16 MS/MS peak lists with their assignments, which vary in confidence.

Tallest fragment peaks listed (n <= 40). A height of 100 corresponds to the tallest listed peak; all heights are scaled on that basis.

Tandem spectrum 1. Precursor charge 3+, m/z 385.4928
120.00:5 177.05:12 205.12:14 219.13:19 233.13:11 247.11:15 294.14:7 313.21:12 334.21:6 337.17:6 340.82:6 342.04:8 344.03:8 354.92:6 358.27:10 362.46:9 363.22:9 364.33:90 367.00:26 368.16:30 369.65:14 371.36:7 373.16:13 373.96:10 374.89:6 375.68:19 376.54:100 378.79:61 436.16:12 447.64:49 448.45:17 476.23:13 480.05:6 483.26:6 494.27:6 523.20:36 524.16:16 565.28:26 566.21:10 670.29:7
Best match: WS(ph)QHHHSR (prob. 60%); WSQHHHS(ph)R (prob. 35%)
Same sequence; the site is what is uncertain.
Protein match: Potassium channel subfamily U member 1 (Kcnu1, O54982)
Fragment matches for the first candidate:
120.00 5 ?
177.05 12 ?
205.12 14 ?
219.13 19 ?
233.13 11 ?
247.11 15 ?
294.14 7 ?
313.21 12 ?
334.21 6 ?
337.17 6 y5^2
340.82 6 ?
342.04 8 ?
344.03 8 ?
354.92 6 ?
358.27 10 ?
362.46 9 ?
363.22 9 ?
364.33 90 ?
367.00 26 ?
368.16 30 ?
369.65 14 b5-H2O^2
371.36 7 ?
373.16 13 ?
373.96 10 ?
374.89 6 ?
375.68 19 ?
376.54 100 ?
378.79 61 b5^2
436.16 12 ?
447.64 49 b6^2
448.45 17 ?
476.23 13 ?
480.05 6 ?
483.26 6 ?
494.27 6 ?
523.20 36 ?
524.16 16 ?
565.28 26 ?
566.21 10 ?
670.29 7 ?

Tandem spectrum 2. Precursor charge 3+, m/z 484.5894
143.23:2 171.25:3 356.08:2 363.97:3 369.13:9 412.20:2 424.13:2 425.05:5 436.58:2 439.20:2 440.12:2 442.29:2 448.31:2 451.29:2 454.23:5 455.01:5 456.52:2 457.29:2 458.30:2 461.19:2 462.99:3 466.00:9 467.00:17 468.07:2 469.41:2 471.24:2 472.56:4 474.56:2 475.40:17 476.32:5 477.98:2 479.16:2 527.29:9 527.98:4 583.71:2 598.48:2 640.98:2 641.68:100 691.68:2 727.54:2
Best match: none found

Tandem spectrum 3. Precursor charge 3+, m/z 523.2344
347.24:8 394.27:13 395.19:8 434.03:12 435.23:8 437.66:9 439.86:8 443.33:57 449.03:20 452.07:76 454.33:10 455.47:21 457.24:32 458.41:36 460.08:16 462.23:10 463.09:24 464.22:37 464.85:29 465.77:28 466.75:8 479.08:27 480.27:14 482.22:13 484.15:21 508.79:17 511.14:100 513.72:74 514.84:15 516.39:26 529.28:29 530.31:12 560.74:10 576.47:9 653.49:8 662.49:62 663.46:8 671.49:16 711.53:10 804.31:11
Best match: T(ph)RYGSQEHPIGDK (prob. 70%); TRYGS(ph)QEHPIGDK (prob. 30%)
Same sequence; the site is what is uncertain.
Protein match: Ras GTPase-activating protein 3 (Rasa3, Q60790)
Fragment matches for the first candidate:
347.24 8 ?
394.27 13 ?
395.19 8 ?
434.03 12 ?
435.23 8 ?
437.66 9 ?
439.86 8 ?
443.33 57 ?
449.03 20 ?
452.07 76 b7^2
454.33 10 ?
455.47 21 ?
457.24 32 ?
458.41 36 ?
460.08 16 ?
462.23 10 y8^2
463.09 24 ?
464.22 37 ?
464.85 29 ?
465.77 28 ?
466.75 8 ?
479.08 27 ?
480.27 14 ?
482.22 13 ?
484.15 21 b3-NH3
508.79 17 ?
511.14 100 ?
513.72 74 ?
514.84 15 ?
516.39 26 ?
529.28 29 y5
530.31 12 y5 13C
560.74 10 ?
576.47 9 b10-H3PO4^2
653.49 8 ?
662.49 62 b12-H3PO4^2
663.46 8 ?
671.49 16 ?
711.53 10 b12^2
804.31 11 b7-H3PO4

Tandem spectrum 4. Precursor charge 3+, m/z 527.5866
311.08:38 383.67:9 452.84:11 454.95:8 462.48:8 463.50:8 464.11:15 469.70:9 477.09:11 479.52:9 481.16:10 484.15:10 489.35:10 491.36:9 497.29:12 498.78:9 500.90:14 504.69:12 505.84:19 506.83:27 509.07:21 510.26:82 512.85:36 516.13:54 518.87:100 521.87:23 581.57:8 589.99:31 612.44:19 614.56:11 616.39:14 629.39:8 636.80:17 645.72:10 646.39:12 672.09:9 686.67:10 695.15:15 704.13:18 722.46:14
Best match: unassigned

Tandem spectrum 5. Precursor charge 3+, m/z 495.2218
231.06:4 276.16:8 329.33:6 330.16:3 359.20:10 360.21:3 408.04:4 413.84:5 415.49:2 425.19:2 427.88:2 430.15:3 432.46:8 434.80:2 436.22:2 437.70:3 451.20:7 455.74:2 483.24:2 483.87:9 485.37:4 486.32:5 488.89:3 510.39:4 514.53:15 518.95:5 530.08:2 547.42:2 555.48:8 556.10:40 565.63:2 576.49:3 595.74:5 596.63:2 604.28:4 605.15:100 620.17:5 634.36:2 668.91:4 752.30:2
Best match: unidentified

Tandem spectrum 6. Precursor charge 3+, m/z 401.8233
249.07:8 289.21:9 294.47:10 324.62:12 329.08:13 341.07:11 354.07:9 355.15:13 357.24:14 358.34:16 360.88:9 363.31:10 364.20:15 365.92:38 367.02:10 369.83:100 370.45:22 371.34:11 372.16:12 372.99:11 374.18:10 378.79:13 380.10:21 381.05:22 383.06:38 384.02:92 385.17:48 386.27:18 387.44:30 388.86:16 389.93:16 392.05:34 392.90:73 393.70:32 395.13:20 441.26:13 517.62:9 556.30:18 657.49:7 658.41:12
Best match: not identified

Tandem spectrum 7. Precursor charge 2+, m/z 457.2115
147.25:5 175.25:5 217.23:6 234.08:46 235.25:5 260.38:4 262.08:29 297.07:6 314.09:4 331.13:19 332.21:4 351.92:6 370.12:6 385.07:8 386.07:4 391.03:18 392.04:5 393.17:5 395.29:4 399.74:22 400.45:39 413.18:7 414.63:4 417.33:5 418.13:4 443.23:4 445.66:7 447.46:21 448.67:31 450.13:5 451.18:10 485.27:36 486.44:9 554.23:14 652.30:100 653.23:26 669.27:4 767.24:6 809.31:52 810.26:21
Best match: NFS(ph)PQIK (prob. 99%)
Monoisotopic mass: 912.4106 Da
Precursor error: -2.4 ppm
Matched intensity: 60%
Protein match: Transient receptor potential cation channel subfamily V member 2 (Trpv2, Q9WTR1)
Fragment matches:
147.25 5 y1
175.25 5 ?
217.23 6 ?
234.08 46 a2
235.25 5 ?
260.38 4 ?
262.08 29 b2
297.07 6 ?
314.09 4 ?
331.13 19 b3-H3PO4
332.21 4 ?
351.92 6 ?
370.12 6 y3-H2O
385.07 8 ?
386.07 4 ?
391.03 18 ?
392.04 5 ?
393.17 5 ?
395.29 4 ?
399.74 22 ?
400.45 39 y6^2
413.18 7 ?
414.63 4 ?
417.33 5 ?
418.13 4 ?
443.23 4 ?
445.66 7 ?
447.46 21 ?
448.67 31 p-H2O^2
450.13 5 ?
451.18 10 ?
485.27 36 y4
486.44 9 y4 13C
554.23 14 y5-H3PO4
652.30 100 y5
653.23 26 y5 13C
669.27 4 b6-H3PO4
767.24 6 b6
809.31 52 ?
810.26 21 ?

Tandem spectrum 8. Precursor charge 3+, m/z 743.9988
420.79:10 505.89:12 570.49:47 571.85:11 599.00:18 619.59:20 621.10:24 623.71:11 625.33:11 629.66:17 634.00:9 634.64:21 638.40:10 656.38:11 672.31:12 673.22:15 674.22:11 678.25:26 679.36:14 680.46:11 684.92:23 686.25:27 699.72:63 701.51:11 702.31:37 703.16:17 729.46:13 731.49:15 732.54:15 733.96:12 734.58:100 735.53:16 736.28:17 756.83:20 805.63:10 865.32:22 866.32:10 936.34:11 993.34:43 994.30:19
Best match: no peptide assigned

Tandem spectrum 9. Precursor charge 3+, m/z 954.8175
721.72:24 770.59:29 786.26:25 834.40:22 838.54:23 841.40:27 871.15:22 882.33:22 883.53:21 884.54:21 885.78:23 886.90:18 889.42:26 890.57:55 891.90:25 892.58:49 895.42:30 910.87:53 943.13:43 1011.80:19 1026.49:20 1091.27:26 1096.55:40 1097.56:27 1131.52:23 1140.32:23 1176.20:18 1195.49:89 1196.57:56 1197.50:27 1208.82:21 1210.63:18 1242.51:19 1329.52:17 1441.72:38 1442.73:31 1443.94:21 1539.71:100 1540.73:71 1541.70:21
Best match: no peptide assigned

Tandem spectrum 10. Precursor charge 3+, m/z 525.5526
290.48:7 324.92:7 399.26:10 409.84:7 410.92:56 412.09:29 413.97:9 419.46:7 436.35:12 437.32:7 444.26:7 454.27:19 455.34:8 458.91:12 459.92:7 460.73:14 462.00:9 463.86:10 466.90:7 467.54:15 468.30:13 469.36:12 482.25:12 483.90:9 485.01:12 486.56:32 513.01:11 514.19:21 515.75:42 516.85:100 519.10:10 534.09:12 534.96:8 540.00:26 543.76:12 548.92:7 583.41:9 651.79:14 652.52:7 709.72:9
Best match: no reliable match

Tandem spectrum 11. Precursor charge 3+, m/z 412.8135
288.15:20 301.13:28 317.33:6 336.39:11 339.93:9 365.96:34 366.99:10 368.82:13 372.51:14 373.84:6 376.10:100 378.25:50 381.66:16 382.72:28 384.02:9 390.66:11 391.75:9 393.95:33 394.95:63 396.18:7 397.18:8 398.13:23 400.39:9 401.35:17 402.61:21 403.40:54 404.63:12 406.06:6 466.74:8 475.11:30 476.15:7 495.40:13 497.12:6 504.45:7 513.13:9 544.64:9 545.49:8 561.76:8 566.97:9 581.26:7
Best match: unidentified

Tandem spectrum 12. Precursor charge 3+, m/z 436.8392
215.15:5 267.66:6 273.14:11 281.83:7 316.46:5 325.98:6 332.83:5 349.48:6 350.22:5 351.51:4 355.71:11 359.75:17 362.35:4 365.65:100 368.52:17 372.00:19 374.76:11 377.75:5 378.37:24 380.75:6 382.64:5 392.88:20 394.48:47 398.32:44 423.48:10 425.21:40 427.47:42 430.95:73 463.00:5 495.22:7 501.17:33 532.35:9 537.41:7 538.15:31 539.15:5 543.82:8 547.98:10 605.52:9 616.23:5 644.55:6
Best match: WT(ph)LNDAATT(ph)R (prob. 55%); WT(ph)LNDAAT(ph)TR (prob. 40%)
Same sequence; the site is what is uncertain.
Fragment matches for the first candidate:
215.15 5 ?
267.66 6 ?
273.14 11 ?
281.83 7 ?
316.46 5 ?
325.98 6 ?
332.83 5 ?
349.48 6 ?
350.22 5 ?
351.51 4 ?
355.71 11 b5^2
359.75 17 ?
362.35 4 ?
365.65 100 y7-H3PO4^2
368.52 17 ?
372.00 19 ?
374.76 11 ?
377.75 5 b7-H3PO4^2
378.37 24 ?
380.75 6 ?
382.64 5 ?
392.88 20 ?
394.48 47 ?
398.32 44 ?
423.48 10 ?
425.21 40 ?
427.47 42 ?
430.95 73 p-H2O^3
463.00 5 ?
495.22 7 ?
501.17 33 ?
532.35 9 ?
537.41 7 ?
538.15 31 ?
539.15 5 ?
543.82 8 ?
547.98 10 ?
605.52 9 ?
616.23 5 y6-H3PO4
644.55 6 ?

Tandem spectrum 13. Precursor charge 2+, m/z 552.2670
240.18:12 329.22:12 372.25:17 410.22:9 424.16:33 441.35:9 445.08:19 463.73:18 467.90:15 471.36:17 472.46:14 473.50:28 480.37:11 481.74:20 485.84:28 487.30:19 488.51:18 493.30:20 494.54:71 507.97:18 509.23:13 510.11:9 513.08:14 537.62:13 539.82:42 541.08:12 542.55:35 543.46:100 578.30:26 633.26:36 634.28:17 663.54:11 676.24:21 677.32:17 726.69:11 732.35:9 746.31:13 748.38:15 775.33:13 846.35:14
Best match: ASVAVHS(ph)PQK (prob. 99%)
Monoisotopic mass: 1102.5172 Da
Precursor error: +2.0 ppm
Matched intensity: 37%
Protein match: A-kinase anchor protein 10, mitochondrial (Akap10, O88845)
Fragment matches:
240.18 12 b3-H2O
329.22 12 b4
372.25 17 y3
410.22 9 b5-H2O
424.16 33 y7^2 or y8-H3PO4^2
441.35 9 y4-H3PO4
445.08 19 ?
463.73 18 ?
467.90 15 ?
471.36 17 ?
472.46 14 ?
473.50 28 y8^2
480.37 11 ?
481.74 20 ?
485.84 28 ?
487.30 19 ?
488.51 18 ?
493.30 20 ?
494.54 71 ?
507.97 18 ?
509.23 13 ?
510.11 9 ?
513.08 14 ?
537.62 13 ?
539.82 42 ?
541.08 12 ?
542.55 35 ?
543.46 100 p-H2O^2
578.30 26 y5-H3PO4
633.26 36 ?
634.28 17 ?
663.54 11 ?
676.24 21 y5
677.32 17 ?
726.69 11 ?
732.35 9 b7
746.31 13 ?
748.38 15 y7-H3PO4
775.33 13 y6
846.35 14 y7

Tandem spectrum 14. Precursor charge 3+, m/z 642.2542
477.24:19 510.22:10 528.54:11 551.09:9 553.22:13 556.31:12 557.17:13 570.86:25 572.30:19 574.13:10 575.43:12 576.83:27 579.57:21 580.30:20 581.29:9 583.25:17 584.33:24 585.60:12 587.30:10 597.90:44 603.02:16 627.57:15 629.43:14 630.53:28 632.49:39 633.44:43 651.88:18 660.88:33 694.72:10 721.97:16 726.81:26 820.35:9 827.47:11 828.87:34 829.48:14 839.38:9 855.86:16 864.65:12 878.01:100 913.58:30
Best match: no peptide assigned

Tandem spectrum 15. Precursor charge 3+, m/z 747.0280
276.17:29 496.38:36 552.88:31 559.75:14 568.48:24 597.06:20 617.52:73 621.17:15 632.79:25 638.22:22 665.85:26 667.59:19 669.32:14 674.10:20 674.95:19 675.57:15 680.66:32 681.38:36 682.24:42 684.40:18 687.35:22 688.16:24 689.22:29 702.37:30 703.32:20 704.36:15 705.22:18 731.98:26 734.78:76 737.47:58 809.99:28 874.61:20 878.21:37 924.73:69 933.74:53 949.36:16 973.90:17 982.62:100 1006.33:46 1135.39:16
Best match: RRTST(ph)PVILEGAQEETDTR (prob. 60%); RRTS(ph)TPVILEGAQEETDTR (prob. 25%); RRT(ph)STPVILEGAQEETDTR (prob. 10%)
Same sequence; the site is what is uncertain.
Protein match: Biorientation of chromosomes in cell division protein 1-like 1 (Bod1l, E9Q6J5)
Fragment matches for the first candidate:
276.17 29 y2
496.38 36 b8^2
552.88 31 b9^2
559.75 14 ?
568.48 24 b10-H3PO4^2 or y10^2
597.06 20 b11-H3PO4^2
617.52 73 b10^2
621.17 15 y5
632.79 25 b12-H3PO4^2
638.22 22 ?
665.85 26 ?
667.59 19 ?
669.32 14 ?
674.10 20 ?
674.95 19 ?
675.57 15 ?
680.66 32 ?
681.38 36 y12^2 or b12^2
682.24 42 b5
684.40 18 ?
687.35 22 ?
688.16 24 ?
689.22 29 b18^3 or y18-H2O^3
702.37 30 ?
703.32 20 ?
704.36 15 ?
705.22 18 ?
731.98 26 ?
734.78 76 ?
737.47 58 ?
809.99 28 b14^2
874.61 20 b15^2
878.21 37 y7
924.73 69 b16^2
933.74 53 b17-H3PO4^2
949.36 16 y8
973.90 17 b17-NH3^2 or b17-H2O^2
982.62 100 b17^2
1006.33 46 y9
1135.39 16 y10

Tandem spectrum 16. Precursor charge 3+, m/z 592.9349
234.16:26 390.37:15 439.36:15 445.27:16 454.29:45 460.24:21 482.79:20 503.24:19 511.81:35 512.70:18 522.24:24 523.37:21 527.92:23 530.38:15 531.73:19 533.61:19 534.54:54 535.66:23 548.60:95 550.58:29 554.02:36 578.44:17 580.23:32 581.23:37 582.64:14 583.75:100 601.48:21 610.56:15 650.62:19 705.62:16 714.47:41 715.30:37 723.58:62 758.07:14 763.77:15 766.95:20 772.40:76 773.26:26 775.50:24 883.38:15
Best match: not identified

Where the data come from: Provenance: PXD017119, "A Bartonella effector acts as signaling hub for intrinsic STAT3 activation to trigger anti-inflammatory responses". The sample analysed here came from Mus musculus. Mouse dendritic-like JAWS II cells were induced to express GFP-fused Bartonella henselae effector BepD constructs. Phosphoproteomics was used to identify signaling changes, including STAT3 stimulation. Acquired on LTQ Orbitrap Elite. Fragment tolerance: 0.5 m/z.